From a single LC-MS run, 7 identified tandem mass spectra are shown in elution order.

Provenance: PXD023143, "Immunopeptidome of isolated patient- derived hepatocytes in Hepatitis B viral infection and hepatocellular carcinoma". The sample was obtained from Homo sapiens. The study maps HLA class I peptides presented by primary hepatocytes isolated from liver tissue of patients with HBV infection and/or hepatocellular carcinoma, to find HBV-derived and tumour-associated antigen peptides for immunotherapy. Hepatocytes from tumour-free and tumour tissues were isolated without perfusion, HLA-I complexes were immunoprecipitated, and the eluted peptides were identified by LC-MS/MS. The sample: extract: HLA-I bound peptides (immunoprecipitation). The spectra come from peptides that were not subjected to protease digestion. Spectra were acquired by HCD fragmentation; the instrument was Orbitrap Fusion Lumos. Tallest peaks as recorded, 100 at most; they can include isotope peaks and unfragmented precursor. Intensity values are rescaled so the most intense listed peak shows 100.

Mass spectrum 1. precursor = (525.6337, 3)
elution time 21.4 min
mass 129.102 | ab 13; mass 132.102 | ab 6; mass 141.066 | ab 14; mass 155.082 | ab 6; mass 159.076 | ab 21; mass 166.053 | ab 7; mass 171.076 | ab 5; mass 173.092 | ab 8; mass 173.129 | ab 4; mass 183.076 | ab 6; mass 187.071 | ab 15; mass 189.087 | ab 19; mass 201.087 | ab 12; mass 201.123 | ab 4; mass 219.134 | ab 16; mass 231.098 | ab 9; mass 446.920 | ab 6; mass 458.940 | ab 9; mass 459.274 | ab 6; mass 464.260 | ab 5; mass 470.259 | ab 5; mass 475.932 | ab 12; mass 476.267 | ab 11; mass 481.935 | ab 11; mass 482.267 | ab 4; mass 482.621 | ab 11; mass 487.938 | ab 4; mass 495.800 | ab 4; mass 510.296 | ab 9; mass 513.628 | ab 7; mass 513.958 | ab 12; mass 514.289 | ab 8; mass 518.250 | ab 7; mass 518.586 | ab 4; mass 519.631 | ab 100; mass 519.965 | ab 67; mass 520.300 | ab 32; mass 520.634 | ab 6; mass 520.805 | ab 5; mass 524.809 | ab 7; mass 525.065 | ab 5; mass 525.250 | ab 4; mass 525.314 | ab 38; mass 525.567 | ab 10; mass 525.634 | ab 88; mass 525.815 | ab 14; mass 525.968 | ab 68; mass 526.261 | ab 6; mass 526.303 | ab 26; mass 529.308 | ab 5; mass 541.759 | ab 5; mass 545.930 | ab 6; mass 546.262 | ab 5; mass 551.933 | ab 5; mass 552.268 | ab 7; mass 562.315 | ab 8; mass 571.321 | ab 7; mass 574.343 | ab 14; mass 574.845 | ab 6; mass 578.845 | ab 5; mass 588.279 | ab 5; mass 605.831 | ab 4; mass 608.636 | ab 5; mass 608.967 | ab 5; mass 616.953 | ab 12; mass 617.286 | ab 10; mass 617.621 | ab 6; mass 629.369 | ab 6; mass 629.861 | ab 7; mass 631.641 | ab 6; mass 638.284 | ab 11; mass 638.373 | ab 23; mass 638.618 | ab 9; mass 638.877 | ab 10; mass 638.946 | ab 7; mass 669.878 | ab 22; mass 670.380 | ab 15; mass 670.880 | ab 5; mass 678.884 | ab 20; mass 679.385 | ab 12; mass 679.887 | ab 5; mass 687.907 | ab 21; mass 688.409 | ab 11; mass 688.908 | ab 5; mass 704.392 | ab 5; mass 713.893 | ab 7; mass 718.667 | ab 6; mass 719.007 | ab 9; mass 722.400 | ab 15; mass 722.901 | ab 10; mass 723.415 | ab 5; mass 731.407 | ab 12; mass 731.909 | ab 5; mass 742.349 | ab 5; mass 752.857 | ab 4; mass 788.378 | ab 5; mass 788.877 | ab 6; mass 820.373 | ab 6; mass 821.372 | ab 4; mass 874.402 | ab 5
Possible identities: {"EAVQKSRKVDSKSL": "99%"}
Mods: none; Formula: C66H119N21O23; Protein: Carbamoyl-phosphate synthase [ammonia], mitochondrial (CPS1, P31327)
Ion assignments: 132.102 (y1+); 219.134 (y2+); 510.296 (y9++); 574.343 (y10++); 638.373 (y11++); 687.907 (y12++); 458.940 (y12+++); 482.621 (y13+++); 201.087 (b2+); 571.321 (b10++); 678.884 (b12++); 722.400 (b13++); 201.123 (y2-H2O+); 629.369 (y11-H2O++); 629.861 (y11-NH3++); 183.076 (b2-H2O+); 562.315 (b10-H2O++); 605.831 (b11-H2O++); 669.878 (b12-H2O++); 713.893 (b13-NH3++); 173.092 (a2+); 519.631 (parent-H2O+++); 525.634 (parent+++); 459.274 (y12+++ M+1); 519.965 (parent-H2O+++ M+1); 520.300 (parent-H2O+++ M+2); 520.634 (parent-H2O+++ M+3); 525.968 (parent+++ M+1); 526.303 (parent+++ M+2); 574.845 (y10++ M+1); 638.877 (y11++ M+1); 670.380 (b12-H2O++ M+1); 670.880 (b12-H2O++ M+2); 679.385 (b12++ M+1); 679.887 (b12++ M+2); 688.409 (y12++ M+1); 688.908 (y12++ M+2); 722.901 (b13++ M+1)

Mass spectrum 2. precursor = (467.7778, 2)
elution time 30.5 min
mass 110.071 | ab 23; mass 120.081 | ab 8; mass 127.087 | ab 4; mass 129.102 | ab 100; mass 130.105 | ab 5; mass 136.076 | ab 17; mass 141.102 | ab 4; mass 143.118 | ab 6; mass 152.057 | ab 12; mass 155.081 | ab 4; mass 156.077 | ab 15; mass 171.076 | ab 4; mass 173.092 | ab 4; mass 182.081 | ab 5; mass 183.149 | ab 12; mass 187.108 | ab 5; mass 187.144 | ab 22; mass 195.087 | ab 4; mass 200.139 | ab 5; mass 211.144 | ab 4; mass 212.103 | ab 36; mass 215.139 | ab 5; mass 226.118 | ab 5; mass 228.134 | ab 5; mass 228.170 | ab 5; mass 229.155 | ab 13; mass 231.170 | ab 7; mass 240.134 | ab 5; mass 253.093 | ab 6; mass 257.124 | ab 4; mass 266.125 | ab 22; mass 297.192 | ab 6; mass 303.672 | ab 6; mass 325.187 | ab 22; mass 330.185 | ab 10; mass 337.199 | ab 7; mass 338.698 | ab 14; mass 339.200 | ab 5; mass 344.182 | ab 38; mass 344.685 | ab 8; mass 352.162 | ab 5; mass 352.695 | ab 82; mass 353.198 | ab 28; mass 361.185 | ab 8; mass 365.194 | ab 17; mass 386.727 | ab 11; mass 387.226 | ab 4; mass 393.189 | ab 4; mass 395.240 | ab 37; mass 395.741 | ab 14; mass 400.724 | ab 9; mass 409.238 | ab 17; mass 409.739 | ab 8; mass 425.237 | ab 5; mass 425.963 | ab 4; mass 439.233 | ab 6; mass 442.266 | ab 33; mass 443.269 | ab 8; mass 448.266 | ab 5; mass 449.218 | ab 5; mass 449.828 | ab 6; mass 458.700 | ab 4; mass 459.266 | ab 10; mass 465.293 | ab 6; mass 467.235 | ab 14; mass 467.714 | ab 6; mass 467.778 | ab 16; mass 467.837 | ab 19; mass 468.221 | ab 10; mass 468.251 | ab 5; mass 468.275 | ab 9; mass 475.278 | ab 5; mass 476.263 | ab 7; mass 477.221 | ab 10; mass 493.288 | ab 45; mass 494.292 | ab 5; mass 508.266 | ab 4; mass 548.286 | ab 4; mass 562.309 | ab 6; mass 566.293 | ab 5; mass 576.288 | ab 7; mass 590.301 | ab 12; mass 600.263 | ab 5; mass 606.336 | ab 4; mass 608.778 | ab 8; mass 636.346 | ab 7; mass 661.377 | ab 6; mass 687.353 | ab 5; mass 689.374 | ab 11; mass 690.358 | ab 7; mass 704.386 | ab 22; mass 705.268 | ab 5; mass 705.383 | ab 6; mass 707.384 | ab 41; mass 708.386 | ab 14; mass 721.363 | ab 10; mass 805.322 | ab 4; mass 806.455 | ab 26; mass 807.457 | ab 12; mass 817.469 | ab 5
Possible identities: {"KVAGHPNIV": "99%"}
Mods: none; Formula: C42H71N13O11; Protein: 2,4-dienoyl-CoA reductase [(3E)-enoyl-CoA-producing], mitochondrial (DECR1, Q16698)
Ion assignments: 231.170 (y2+); 442.266 (y4+); 636.346 (y6+); 707.384 (y7+); 806.455 (y8+); 228.170 (b2+); 493.288 (b5+); 704.386 (b7+); 352.695 (b7++); 817.469 (b8+); 409.238 (b8++); 425.237 (y4-NH3+); 690.358 (y7-NH3+); 211.144 (b2-NH3+); 475.278 (b5-H2O+); 476.263 (b5-NH3+); 687.353 (b7-NH3+); 344.182 (b7-NH3++); 400.724 (b8-NH3++); 465.293 (a5+); 459.266 (parent-NH3++); 467.778 (parent++); 228.134 (int. VAG); 266.125 (int. AGH); 325.187 (int. PNI); 365.194 (int. VAGH); 110.071 (imm. H); 344.685 (b7-NH3++ M+1); 353.198 (b7++ M+1); 409.739 (b8++ M+1); 443.269 (y4+ M+1); 494.292 (b5+ M+1); 705.383 (b7+ M+1); 708.386 (y7+ M+1); 807.457 (y8+ M+1)

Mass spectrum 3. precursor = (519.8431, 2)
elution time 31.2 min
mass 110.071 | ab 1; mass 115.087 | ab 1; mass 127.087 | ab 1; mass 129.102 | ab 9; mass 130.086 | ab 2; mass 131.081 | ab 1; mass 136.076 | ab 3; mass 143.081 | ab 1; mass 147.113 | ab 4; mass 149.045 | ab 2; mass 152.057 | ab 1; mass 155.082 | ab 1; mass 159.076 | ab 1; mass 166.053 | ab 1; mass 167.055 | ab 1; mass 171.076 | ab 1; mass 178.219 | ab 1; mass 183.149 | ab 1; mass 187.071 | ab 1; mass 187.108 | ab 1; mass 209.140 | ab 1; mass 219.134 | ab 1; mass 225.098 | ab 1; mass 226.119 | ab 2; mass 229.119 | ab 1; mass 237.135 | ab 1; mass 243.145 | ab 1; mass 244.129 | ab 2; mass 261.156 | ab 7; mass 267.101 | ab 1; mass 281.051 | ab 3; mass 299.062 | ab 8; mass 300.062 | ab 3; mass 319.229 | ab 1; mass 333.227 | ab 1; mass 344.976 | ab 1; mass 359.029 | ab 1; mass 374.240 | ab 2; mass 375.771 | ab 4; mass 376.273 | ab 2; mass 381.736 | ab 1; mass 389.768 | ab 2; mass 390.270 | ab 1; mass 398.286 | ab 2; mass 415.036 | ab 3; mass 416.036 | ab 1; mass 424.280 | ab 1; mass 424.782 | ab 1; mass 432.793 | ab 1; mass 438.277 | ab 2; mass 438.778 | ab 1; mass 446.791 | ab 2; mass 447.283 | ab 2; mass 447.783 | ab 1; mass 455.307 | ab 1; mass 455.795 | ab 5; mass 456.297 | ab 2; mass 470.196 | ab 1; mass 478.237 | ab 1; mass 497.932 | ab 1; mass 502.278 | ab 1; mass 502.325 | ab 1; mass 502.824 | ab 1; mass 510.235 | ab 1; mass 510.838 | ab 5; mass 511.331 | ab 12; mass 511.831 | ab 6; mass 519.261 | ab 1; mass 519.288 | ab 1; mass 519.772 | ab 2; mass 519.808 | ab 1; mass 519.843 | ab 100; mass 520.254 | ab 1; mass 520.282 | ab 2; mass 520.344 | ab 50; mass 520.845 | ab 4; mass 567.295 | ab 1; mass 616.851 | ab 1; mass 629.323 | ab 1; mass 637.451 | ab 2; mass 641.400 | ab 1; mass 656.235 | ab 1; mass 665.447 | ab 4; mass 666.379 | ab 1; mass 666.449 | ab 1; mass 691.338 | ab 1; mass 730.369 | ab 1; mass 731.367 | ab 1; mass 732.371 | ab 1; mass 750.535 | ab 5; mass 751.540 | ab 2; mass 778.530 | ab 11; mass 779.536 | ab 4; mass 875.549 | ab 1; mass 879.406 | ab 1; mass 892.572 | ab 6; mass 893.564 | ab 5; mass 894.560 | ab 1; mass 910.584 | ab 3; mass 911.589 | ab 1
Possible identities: {"RLKGPLLNK": "99%"}
Mods: none; Formula: C47H87N15O11; Protein: Complement C3 (C3, P01024)
Ion assignments: 147.113 (y1+); 261.156 (y2+); 374.240 (y3+); 641.400 (y6+); 398.286 (b3+); 455.307 (b4+); 665.447 (b6+); 333.227 (b6++); 778.530 (b7+); 389.768 (b7++); 892.572 (b8+); 446.791 (b8++); 129.102 (y1-H2O+); 130.086 (y1-NH3+); 243.145 (y2-H2O+); 244.129 (y2-NH3+); 438.277 (b4-NH3+); 875.549 (b8-NH3+); 637.451 (a6+); 750.535 (a7+); 510.838 (parent-H2O++); 511.331 (parent-NH3++); 519.843 (parent++); 390.270 (b7++ M+1); 511.831 (parent-NH3++ M+1); 520.344 (parent++ M+1); 520.845 (parent++ M+2); 666.449 (b6+ M+1); 751.540 (a7+ M+1); 779.536 (b7+ M+1)

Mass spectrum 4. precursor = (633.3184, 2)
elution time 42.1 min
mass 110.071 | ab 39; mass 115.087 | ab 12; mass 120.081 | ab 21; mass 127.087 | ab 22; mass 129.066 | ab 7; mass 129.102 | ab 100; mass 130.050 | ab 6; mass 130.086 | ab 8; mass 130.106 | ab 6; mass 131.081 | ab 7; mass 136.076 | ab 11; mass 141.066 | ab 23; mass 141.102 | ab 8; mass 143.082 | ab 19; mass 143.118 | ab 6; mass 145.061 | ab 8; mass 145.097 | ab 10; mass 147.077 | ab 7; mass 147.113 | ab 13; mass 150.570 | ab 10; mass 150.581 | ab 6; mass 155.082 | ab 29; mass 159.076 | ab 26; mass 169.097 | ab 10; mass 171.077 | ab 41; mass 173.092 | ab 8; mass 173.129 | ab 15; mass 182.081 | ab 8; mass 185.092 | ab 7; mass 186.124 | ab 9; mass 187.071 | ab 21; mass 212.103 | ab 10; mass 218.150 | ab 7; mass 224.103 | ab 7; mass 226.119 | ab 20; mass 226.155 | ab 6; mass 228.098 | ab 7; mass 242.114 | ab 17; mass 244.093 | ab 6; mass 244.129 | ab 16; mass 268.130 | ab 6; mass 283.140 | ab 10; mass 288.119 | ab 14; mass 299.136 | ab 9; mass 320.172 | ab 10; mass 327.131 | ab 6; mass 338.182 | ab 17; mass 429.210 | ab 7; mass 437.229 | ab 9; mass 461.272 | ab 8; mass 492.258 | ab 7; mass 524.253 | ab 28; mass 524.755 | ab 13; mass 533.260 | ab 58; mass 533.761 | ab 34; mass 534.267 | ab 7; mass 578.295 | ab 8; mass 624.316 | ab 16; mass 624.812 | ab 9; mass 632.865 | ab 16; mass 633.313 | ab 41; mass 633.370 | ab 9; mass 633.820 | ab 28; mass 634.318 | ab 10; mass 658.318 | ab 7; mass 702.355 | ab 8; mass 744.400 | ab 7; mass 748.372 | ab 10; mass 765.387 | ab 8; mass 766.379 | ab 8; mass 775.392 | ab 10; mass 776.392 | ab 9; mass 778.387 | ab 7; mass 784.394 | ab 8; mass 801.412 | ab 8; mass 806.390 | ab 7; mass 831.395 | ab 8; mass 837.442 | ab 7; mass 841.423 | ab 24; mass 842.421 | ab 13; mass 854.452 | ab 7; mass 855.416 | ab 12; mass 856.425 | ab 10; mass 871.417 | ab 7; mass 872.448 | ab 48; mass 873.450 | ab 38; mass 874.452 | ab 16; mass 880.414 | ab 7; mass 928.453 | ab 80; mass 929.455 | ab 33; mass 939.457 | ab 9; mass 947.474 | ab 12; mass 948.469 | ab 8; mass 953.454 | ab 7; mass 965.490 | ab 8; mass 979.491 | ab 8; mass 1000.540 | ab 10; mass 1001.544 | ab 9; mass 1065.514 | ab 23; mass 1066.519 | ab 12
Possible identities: {"SLHSGRPFTTY": "99%"}
Mods: none; Formula: C57H84N16O17; Protein: Ficolin-3 (FCN3, O75636)
Ion assignments: 182.081 (y1+); 784.394 (y6+); 841.423 (y7+); 928.453 (y8+); 1065.514 (y9+); 533.260 (y9++); 338.182 (b3+); 492.258 (b9++); 524.253 (y9-H2O++); 320.172 (b3-H2O+); 965.490 (b9-H2O+); 173.129 (a2+); 624.316 (parent-H2O++); 633.313 (parent++); 110.071 (imm. H); 120.081 (imm. F); 136.076 (imm. Y); 524.755 (y9-H2O++ M+1); 533.761 (y9++ M+1); 534.267 (y9++ M+2); 624.812 (parent-H2O++ M+1); 633.820 (parent++ M+1); 634.318 (parent++ M+2); 842.421 (y7+ M+1); 929.455 (y8+ M+1); 1066.519 (y9+ M+1)

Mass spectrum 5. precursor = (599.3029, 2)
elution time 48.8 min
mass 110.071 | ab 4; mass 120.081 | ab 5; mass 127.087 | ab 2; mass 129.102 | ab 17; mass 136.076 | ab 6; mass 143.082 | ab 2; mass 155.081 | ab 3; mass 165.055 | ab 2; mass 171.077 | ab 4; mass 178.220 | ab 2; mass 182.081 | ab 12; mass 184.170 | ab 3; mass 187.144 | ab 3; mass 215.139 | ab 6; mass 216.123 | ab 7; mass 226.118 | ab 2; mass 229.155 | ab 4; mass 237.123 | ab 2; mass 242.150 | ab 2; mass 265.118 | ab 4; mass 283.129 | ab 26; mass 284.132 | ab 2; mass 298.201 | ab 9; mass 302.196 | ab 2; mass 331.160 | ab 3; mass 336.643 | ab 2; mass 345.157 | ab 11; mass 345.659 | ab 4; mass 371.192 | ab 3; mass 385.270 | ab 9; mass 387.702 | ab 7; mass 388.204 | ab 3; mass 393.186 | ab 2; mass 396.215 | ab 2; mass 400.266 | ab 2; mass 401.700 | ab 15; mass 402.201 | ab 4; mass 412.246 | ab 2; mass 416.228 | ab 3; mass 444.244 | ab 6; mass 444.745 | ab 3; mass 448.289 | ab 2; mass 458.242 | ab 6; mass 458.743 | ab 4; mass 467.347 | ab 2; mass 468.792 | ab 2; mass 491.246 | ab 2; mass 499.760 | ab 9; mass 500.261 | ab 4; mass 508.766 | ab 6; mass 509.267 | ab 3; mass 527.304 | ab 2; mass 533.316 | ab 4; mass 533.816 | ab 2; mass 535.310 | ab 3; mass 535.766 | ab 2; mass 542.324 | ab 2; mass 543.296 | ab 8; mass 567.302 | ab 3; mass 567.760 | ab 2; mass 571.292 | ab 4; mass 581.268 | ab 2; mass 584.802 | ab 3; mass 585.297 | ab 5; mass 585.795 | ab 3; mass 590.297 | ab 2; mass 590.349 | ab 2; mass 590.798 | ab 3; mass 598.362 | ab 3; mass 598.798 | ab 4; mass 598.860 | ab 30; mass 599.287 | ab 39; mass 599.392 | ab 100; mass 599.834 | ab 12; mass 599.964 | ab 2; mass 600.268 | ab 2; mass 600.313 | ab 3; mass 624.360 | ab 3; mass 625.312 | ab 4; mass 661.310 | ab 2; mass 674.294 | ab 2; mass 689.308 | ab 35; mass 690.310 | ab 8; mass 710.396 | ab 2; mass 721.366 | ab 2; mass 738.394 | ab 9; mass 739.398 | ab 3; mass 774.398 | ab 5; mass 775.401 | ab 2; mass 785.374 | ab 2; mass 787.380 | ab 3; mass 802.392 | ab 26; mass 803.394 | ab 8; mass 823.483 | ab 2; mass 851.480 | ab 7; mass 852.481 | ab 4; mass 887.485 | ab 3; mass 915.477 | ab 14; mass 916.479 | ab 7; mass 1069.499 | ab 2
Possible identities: {"KFM[Oxidation]EHIITY": "99%"}
Mods: oxidation on M3; Formula: C56H84N12O15S; Protein: Phosphatidate phosphatase LPIN2 (LPIN2, Q92539)
Ion assignments: 182.081 (y1+); 283.129 (y2+); 396.215 (y3+); 1069.499 (y8+); 689.308 (b5+); 345.157 (b5++); 802.392 (b6+); 401.700 (b6++); 915.477 (b7+); 458.242 (b7++); 508.766 (b8++); 265.118 (y2-H2O+); 625.312 (b5-CH4SO+); 336.643 (b5-NH3++); 738.394 (b6-CH4SO+); 393.186 (b6-NH3++); 851.480 (b7-CH4SO+); 499.760 (b8-H2O++); 661.310 (a5+); 774.398 (a6+); 887.485 (a7+); 567.302 (parent-CH4SO++); 590.297 (parent-H2O++); 187.144 (int. IT-CO); 215.139 (int. IT); 110.071 (imm. H); 120.081 (imm. F); 136.076 (imm. Y); 284.132 (y2+ M+1); 345.659 (b5++ M+1); 402.201 (b6++ M+1); 458.743 (b7++ M+1); 500.261 (b8-H2O++ M+1); 509.267 (b8++ M+1); 590.798 (parent-H2O++ M+1); 690.310 (b5+ M+1); 739.398 (b6-CH4SO+ M+1); 775.401 (a6+ M+1); 803.394 (b6+ M+1); 852.481 (b7-CH4SO+ M+1); 916.479 (b7+ M+1)

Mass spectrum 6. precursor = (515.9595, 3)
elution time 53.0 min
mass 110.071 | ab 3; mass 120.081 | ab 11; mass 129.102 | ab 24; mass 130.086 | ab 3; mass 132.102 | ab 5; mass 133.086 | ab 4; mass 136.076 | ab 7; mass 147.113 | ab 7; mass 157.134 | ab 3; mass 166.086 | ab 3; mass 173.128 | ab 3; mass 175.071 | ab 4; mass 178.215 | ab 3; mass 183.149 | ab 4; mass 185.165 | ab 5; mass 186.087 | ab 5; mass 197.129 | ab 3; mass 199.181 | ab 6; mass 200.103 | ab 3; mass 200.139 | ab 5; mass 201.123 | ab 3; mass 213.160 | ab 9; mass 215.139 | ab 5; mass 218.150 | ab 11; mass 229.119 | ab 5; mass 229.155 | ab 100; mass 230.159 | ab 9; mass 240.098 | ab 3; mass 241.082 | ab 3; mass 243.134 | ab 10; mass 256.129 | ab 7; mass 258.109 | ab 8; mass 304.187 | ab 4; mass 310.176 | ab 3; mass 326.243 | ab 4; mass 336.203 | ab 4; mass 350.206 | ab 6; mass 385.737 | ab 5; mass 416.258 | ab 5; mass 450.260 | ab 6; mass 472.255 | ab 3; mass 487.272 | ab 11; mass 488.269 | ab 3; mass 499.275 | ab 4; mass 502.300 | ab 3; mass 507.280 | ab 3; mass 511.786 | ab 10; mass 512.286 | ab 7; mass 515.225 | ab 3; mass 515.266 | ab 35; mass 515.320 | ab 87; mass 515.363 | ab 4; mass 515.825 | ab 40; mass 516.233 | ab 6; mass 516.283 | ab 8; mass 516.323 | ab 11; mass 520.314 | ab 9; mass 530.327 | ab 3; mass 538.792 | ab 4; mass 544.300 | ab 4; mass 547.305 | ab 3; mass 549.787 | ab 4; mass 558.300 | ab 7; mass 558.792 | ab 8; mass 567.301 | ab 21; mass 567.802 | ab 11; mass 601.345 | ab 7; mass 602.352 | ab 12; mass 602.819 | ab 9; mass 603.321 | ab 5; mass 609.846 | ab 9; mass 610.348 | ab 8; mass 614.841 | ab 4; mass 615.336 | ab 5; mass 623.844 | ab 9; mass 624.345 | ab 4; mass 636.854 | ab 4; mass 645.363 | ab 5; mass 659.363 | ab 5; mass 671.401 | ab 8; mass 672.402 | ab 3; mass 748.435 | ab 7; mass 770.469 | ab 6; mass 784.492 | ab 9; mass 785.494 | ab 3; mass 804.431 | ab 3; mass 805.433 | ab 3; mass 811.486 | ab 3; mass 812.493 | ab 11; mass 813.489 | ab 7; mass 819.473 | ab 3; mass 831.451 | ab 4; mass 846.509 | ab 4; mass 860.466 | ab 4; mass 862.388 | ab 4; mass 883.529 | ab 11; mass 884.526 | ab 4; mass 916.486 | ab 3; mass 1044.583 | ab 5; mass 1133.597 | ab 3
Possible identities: {"SSVKKFAQEQIAPL": "99%"}
Mods: none; Formula: C70H116N18O21; Protein: Short/branched chain specific acyl-CoA dehydrogenase, mitochondrial (ACADSB, P45954)
Ion assignments: 132.102 (y1+); 229.155 (y2+); 175.071 (b2+); 530.327 (b5+); 748.435 (b7+); 1133.597 (b10+); 567.301 (b10++); 623.844 (b11++); 659.363 (b12++); 256.129 (b3-H2O+); 558.300 (b10-H2O++); 558.792 (b10-NH3++); 614.841 (b11-H2O++); 615.336 (b11-NH3++); 120.081 (imm. F); 230.159 (y2+ M+1); 567.802 (b10++ M+1); 624.345 (b11++ M+1)

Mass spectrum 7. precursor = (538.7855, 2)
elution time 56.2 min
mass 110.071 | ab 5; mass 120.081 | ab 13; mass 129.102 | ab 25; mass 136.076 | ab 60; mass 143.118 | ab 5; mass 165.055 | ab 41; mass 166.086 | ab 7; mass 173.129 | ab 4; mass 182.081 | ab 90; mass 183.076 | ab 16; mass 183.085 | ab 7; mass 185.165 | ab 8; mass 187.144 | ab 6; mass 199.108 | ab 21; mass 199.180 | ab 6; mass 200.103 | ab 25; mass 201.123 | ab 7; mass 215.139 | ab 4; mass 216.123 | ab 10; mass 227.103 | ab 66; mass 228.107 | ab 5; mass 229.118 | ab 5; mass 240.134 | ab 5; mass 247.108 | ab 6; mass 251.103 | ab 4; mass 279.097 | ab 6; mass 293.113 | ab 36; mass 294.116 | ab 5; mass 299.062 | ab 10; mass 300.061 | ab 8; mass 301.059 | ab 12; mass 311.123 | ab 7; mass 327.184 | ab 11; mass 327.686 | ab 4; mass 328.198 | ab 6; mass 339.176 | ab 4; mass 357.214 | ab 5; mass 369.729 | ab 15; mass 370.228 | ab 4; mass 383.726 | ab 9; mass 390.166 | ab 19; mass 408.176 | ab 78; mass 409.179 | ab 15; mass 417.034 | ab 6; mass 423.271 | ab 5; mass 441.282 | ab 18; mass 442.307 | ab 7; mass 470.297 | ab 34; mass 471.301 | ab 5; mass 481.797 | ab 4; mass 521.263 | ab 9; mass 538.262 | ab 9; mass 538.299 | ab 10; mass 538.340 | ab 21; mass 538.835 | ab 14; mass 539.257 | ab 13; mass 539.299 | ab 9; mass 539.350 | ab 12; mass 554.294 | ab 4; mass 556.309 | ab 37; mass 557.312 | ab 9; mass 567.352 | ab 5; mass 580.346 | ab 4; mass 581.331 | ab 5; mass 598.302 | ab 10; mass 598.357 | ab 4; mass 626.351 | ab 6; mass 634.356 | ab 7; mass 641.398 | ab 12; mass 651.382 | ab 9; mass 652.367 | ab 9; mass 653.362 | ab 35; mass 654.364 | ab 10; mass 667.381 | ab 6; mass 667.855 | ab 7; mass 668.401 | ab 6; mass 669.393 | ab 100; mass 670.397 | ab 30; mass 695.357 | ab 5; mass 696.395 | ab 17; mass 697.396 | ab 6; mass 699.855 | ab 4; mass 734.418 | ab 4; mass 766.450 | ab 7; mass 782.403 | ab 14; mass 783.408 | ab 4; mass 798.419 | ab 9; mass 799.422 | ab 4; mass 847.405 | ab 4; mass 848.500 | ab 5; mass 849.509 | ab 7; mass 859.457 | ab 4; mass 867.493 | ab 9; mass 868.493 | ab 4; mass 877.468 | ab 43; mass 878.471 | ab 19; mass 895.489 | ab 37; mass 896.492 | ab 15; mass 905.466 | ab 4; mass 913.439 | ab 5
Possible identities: {"AQKIDLPEY": "99%"}
Mods: none; Formula: C49H77N11O16; Protein: Inosine triphosphate pyrophosphatase (ITPA, Q9BY32)
Ion assignments: 182.081 (y1+); 311.123 (y2+); 408.176 (y3+); 521.263 (y4+); 877.468 (y7+); 200.103 (b2+); 328.198 (b3+); 441.282 (b4+); 556.309 (b5+); 669.393 (b6+); 766.450 (b7+); 383.726 (b7++); 895.489 (b8+); 293.113 (y2-H2O+); 390.166 (y3-H2O+); 859.457 (y7-H2O+); 183.076 (b2-NH3+); 423.271 (b4-H2O+); 651.382 (b6-H2O+); 652.367 (b6-NH3+); 641.398 (a6+); 867.493 (a8+); 199.108 (int. PE-CO); 201.123 (int. ID-CO); 227.103 (int. PE); 229.118 (int. ID); 357.214 (int. KID); 470.297 (int. KIDL); 136.076 (imm. Y); 183.085 (y1+ M+1); 228.107 (int. PE M+1); 294.116 (y2-H2O+ M+1); 409.179 (y3+ M+1); 471.301 (int. KIDL M+1); 557.312 (b5+ M+1); 670.397 (b6+ M+1); 868.493 (a8+ M+1); 878.471 (y7+ M+1); 896.492 (b8+ M+1)